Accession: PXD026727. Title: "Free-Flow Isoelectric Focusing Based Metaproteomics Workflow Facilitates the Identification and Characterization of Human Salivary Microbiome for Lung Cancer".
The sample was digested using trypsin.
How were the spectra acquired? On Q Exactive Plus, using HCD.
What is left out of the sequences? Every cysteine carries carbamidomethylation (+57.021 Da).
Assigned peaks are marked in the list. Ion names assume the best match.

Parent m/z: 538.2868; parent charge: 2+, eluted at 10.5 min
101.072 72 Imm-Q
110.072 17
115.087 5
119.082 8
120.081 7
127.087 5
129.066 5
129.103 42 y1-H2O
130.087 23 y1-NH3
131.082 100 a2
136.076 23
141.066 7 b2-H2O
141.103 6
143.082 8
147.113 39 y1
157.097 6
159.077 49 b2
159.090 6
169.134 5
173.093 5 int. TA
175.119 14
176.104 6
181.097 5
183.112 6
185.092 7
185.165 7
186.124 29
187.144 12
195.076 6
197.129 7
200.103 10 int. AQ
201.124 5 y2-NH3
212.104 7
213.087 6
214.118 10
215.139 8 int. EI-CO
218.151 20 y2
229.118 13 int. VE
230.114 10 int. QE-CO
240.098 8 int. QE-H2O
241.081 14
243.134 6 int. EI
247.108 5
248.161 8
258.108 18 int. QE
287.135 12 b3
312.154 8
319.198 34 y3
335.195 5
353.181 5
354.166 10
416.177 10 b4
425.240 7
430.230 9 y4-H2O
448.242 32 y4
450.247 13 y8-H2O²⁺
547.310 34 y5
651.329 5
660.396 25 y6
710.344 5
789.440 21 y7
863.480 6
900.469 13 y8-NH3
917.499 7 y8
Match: SAQEIVETAK (prob. 0.99)
Mods: none; Calculated mass: 1074.5557 Da; Mass error: +3.1 ppm; Intensity explained: 68%; Cleavages seen: 8 of 9